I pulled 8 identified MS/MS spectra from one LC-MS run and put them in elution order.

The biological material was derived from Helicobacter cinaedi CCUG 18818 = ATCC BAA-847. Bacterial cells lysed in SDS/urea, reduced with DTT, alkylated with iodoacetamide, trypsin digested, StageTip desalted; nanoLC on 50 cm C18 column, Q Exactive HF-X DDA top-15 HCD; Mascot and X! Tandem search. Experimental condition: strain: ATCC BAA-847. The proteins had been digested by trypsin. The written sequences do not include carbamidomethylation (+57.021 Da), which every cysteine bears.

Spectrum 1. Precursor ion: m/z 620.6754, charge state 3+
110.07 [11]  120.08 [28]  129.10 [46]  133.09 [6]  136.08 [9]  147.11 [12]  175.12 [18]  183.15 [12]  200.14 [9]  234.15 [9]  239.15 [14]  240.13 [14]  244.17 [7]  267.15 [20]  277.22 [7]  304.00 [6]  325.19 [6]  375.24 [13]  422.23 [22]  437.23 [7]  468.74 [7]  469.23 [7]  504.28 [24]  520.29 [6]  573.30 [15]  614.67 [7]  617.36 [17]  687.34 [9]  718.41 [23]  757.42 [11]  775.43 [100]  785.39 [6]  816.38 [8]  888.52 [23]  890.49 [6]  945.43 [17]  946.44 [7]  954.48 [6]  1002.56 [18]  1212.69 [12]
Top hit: QKM(ox)DKPLNIGTIETVR isolated at M+1 (confident, 99%)
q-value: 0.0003
Explained peaks:
110.07 [11](n/a)  120.08 [28](b2-H2O++)  129.10 [46](n/a)  133.09 [6](n/a)  136.08 [9](n/a)  147.11 [12](n/a)  175.12 [18](y1)  183.15 [12](n/a)  200.14 [9](n/a)  234.15 [9](n/a)  239.15 [14](b2-H2O)  240.13 [14](b2-NH3)  244.17 [7](n/a)  267.15 [20](n/a)  277.22 [7](n/a)  304.00 [6](n/a)  325.19 [6](internal PLN)  375.24 [13](y3)  422.23 [22](n/a)  437.23 [7](n/a)  468.74 [7](n/a)  469.23 [7](n/a)  504.28 [24](y4)  520.29 [6](n/a)  573.30 [15](n/a)  614.67 [7](n/a)  617.36 [17](y5)  687.34 [9](n/a)  718.41 [23](y6)  757.42 [11](y7-H2O)  775.43 [100](y7)  785.39 [6](n/a)  816.38 [8](n/a)  888.52 [23](y8)  890.49 [6](n/a)  945.43 [17](n/a)  946.44 [7](n/a)  954.48 [6](b8-NH3)  1002.56 [18](y9)  1212.69 [12](y11)

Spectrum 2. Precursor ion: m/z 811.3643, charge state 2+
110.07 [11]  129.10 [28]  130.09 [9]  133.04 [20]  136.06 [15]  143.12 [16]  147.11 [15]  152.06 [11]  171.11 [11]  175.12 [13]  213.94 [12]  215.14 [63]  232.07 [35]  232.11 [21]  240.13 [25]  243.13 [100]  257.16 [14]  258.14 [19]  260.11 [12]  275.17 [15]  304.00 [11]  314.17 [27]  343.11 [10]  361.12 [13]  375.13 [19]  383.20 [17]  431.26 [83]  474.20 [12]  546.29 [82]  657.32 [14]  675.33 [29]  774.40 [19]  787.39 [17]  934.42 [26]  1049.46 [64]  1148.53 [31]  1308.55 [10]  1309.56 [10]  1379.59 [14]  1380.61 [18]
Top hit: LEACVDCVEN(deam)GVQK (confident, 99%)
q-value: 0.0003
Explained peaks:
110.07 [11](n/a)  129.10 [28](y1-H2O)  130.09 [9](y1-NH3)  133.04 [20](imm C(cam))  136.06 [15](n/a)  143.12 [16](n/a)  147.11 [15](y1)  152.06 [11](n/a)  171.11 [11](n/a)  175.12 [13](n/a)  213.94 [12](n/a)  215.14 [63](a2)  232.07 [35](internal AC)  232.11 [21](internal CV-CO)  240.13 [25](n/a)  243.13 [100](b2)  257.16 [14](y2-H2O)  258.14 [19](y2-NH3)  260.11 [12](internal CV)  275.17 [15](y2)  304.00 [11](n/a)  314.17 [27](b3)  343.11 [10](internal EAC-H2O)  361.12 [13](internal EAC)  375.13 [19](internal CVD)  383.20 [17](n/a)  431.26 [83](y4)  474.20 [12](b4)  546.29 [82](y5)  657.32 [14](y6-H2O)  675.33 [29](y6)  774.40 [19](y7)  787.39 [17](n/a)  934.42 [26](y8)  1049.46 [64](y9)  1148.53 [31](y10)  1308.55 [10](y11)  1309.56 [10](y11 13C)  1379.59 [14](y12)  1380.61 [18](n/a)

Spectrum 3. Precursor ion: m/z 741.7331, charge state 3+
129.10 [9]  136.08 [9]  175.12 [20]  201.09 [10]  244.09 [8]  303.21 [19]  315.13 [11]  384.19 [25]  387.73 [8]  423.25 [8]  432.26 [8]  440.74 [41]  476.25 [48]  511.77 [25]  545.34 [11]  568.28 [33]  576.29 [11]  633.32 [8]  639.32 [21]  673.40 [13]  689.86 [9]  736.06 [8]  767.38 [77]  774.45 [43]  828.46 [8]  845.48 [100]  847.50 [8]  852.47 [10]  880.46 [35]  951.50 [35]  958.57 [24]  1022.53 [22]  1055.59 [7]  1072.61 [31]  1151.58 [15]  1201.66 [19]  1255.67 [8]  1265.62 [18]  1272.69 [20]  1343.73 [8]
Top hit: RPQAN(deam)AQLAAENIATQLEKR (fairly confident, 95%)
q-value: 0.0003
Explained peaks:
129.10 [9](n/a)  136.08 [9](n/a)  175.12 [20](y1)  201.09 [10](internal AE)  244.09 [8](internal EN)  303.21 [19](y2)  315.13 [11](internal QAN(deam))  384.19 [25](b7++)  387.73 [8](y6++)  423.25 [8](y7++)  432.26 [8](n/a)  440.74 [41](b8++)  476.25 [48](b9++)  511.77 [25](b10++)  545.34 [11](y4)  568.28 [33](b5)  576.29 [11](b11++)  633.32 [8](b12++)  639.32 [21](b6)  673.40 [13](y5)  689.86 [9](b13++)  736.06 [8](prec-NH3+++)  767.38 [77](b7)  774.45 [43](y6)  828.46 [8](y15++)  845.48 [100](y7)  847.50 [8](n/a)  852.47 [10](a8)  880.46 [35](b8)  951.50 [35](b9)  958.57 [24](y8)  1022.53 [22](b10)  1055.59 [7](y9-NH3)  1072.61 [31](y9)  1151.58 [15](b11)  1201.66 [19](y10)  1255.67 [8](y11-NH3)  1265.62 [18](b12)  1272.69 [20](y11)  1343.73 [8](y12)

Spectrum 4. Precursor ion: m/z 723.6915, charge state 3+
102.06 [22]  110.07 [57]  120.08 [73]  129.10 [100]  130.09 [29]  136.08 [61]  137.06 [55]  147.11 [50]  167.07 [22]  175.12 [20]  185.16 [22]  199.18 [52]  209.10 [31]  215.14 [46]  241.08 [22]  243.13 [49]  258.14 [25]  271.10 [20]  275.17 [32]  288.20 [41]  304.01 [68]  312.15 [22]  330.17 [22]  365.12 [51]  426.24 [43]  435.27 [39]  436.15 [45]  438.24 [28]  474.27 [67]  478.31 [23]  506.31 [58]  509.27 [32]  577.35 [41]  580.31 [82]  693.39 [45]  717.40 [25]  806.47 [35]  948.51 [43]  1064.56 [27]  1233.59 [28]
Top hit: IESLSESETQEELIAAYQK isolated at M+1 (confident, 98%)
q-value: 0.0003
Explained peaks:
102.06 [22](imm E)  110.07 [57](n/a)  120.08 [73](n/a)  129.10 [100](y1-H2O)  130.09 [29](y1-NH3)  136.08 [61](imm Y)  137.06 [55](n/a)  147.11 [50](y1)  167.07 [22](n/a)  175.12 [20](n/a)  185.16 [22](n/a)  199.18 [52](n/a)  209.10 [31](n/a)  215.14 [46](a2)  241.08 [22](n/a)  243.13 [49](b2)  258.14 [25](y2-NH3)  271.10 [20](n/a)  275.17 [32](y2)  288.20 [41](n/a)  304.01 [68](n/a)  312.15 [22](b3-H2O)  330.17 [22](b3)  365.12 [51](n/a)  426.24 [43](n/a)  435.27 [39](n/a)  436.15 [45](n/a)  438.24 [28](y3)  474.27 [67](n/a)  478.31 [23](n/a)  506.31 [58](n/a)  509.27 [32](y4)  577.35 [41](n/a)  580.31 [82](y5)  693.39 [45](y6)  717.40 [25](n/a)  806.47 [35](y7)  948.51 [43](n/a)  1064.56 [27](y9)  1233.59 [28](n/a)

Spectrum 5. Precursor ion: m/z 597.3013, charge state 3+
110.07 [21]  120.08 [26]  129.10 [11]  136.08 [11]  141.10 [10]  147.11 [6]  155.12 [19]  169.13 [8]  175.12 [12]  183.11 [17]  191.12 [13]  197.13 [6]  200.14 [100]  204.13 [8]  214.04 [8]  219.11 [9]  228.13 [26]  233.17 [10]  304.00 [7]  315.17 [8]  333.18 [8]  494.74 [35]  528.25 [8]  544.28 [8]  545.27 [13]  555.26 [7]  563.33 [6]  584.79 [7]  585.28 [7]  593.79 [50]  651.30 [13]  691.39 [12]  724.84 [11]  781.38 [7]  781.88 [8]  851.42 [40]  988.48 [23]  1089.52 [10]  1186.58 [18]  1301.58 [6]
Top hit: NIIFDPTHCQFQLR isolated at M+1 (confident, 99%)
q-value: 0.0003
Explained peaks:
110.07 [21](imm H)  120.08 [26](imm F)  129.10 [11](n/a)  136.08 [11](n/a)  141.10 [10](n/a)  147.11 [6](n/a)  155.12 [19](n/a)  169.13 [8](n/a)  175.12 [12](y1)  183.11 [17](n/a)  191.12 [13](n/a)  197.13 [6](n/a)  200.14 [100](a2)  204.13 [8](n/a)  214.04 [8](n/a)  219.11 [9](n/a)  228.13 [26](b2)  233.17 [10](n/a)  304.00 [7](n/a)  315.17 [8](n/a)  333.18 [8](n/a)  494.74 [35](y7++)  528.25 [8](n/a)  544.28 [8](n/a)  545.27 [13](y8++)  555.26 [7](n/a)  563.33 [6](y4)  584.79 [7](y9-H2O++)  585.28 [7](y9-NH3++)  593.79 [50](y9++)  651.30 [13](y10++)  691.39 [12](y5)  724.84 [11](y11++)  781.38 [7](y12++)  781.88 [8](y12++ 13C)  851.42 [40](y6)  988.48 [23](y7)  1089.52 [10](y8)  1186.58 [18](y9)  1301.58 [6](y10)

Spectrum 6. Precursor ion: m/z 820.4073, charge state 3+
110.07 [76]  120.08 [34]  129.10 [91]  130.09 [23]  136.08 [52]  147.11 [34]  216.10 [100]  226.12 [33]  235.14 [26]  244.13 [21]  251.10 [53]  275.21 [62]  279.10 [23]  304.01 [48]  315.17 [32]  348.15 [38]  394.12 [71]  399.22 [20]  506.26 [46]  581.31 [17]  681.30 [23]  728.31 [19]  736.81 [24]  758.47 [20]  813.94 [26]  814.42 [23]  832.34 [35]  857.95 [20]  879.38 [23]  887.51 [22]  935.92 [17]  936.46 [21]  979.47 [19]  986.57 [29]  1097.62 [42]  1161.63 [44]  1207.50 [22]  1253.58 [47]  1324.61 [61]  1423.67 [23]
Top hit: DYDLTHSPMFHQVEGLVVDKK isolated at M+1 (confident, 99%)
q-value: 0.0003
Explained peaks:
110.07 [76](imm H)  120.08 [34](imm F)  129.10 [91](y1-H2O)  130.09 [23](y1-NH3)  136.08 [52](imm Y)  147.11 [34](y1)  216.10 [100](n/a)  226.12 [33](n/a)  235.14 [26](n/a)  244.13 [21](internal DK)  251.10 [53](a2)  275.21 [62](y2)  279.10 [23](b2)  304.01 [48](n/a)  315.17 [32](n/a)  348.15 [38](n/a)  394.12 [71](b3)  399.22 [20](internal VEGL)  506.26 [46](n/a)  581.31 [17](n/a)  681.30 [23](n/a)  728.31 [19](b12-NH3++)  736.81 [24](b12++)  758.47 [20](y7)  813.94 [26](y14++)  814.42 [23](n/a)  832.34 [35](b7)  857.95 [20](n/a)  879.38 [23](b15++)  887.51 [22](y8)  935.92 [17](b16++)  936.46 [21](n/a)  979.47 [19](n/a)  986.57 [29](y9)  1097.62 [42](y10-NH3)  1161.63 [44](n/a)  1207.50 [22](b10)  1253.58 [47](n/a)  1324.61 [61](n/a)  1423.67 [23](n/a)

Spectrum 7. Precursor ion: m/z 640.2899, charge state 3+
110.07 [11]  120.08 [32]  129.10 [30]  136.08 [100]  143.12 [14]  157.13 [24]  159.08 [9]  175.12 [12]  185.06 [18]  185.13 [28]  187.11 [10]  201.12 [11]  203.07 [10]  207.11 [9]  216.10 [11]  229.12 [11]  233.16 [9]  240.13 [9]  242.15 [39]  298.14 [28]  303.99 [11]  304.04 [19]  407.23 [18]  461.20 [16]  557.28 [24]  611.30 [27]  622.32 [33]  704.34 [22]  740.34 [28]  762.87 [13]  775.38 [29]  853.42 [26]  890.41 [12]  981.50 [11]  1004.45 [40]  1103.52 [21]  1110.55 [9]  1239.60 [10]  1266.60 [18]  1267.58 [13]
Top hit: DDYADVEEKLEYCLR isolated at M+1 (confident, 99%)
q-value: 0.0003
Explained peaks:
110.07 [11](n/a)  120.08 [32](n/a)  129.10 [30](n/a)  136.08 [100](imm Y)  143.12 [14](n/a)  157.13 [24](n/a)  159.08 [9](n/a)  175.12 [12](y1)  185.06 [18](n/a)  185.13 [28](n/a)  187.11 [10](n/a)  201.12 [11](n/a)  203.07 [10](a2)  207.11 [9](n/a)  216.10 [11](n/a)  229.12 [11](n/a)  233.16 [9](n/a)  240.13 [9](n/a)  242.15 [39](n/a)  298.14 [28](n/a)  303.99 [11](n/a)  304.04 [19](n/a)  407.23 [18](n/a)  461.20 [16](n/a)  557.28 [24](n/a)  611.30 [27](y4)  622.32 [33](n/a)  704.34 [22](n/a)  740.34 [28](y5)  762.87 [13](y12++)  775.38 [29](n/a)  853.42 [26](y6)  890.41 [12](n/a)  981.50 [11](n/a)  1004.45 [40](n/a)  1103.52 [21](n/a)  1110.55 [9](y8)  1239.60 [10](y9)  1266.60 [18](n/a)  1267.58 [13](n/a)

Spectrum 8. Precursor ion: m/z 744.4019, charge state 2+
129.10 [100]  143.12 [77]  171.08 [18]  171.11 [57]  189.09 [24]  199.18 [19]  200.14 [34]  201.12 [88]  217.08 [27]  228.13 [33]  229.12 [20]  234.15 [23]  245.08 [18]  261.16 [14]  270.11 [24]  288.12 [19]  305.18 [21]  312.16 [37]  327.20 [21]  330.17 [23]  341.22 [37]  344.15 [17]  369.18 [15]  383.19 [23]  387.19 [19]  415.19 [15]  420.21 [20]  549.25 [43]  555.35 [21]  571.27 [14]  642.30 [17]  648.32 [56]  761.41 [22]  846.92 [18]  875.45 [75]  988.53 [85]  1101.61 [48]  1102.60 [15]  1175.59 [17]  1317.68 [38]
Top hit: VAN(deam)TIINIVEDAKS (confident, 98%)
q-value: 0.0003
Explained peaks:
129.10 [100](n/a)  143.12 [77](a2)  171.08 [18](n/a)  171.11 [57](b2)  189.09 [24](internal N(deam)T-CO)  199.18 [19](n/a)  200.14 [34](internal AK)  201.12 [88](internal VE-CO)  217.08 [27](internal N(deam)T)  228.13 [33](internal IN)  229.12 [20](internal VE)  234.15 [23](y2)  245.08 [18](internal ED)  261.16 [14](n/a)  270.11 [24](internal AN(deam)T-H2O)  288.12 [19](internal AN(deam)T)  305.18 [21](y3)  312.16 [37](internal N(deam)TI-H2O)  327.20 [21](internal NIV)  330.17 [23](internal N(deam)TI)  341.22 [37](internal IIN)  344.15 [17](internal VED)  369.18 [15](b4-H2O)  383.19 [23](n/a)  387.19 [19](b4)  415.19 [15](n/a)  420.21 [20](y4)  549.25 [43](y5)  555.35 [21](n/a)  571.27 [14](n/a)  642.30 [17](n/a)  648.32 [56](y6)  761.41 [22](y7)  846.92 [18](n/a)  875.45 [75](y8)  988.53 [85](y9)  1101.61 [48](y10)  1102.60 [15](n/a)  1175.59 [17](n/a)  1317.68 [38](y12)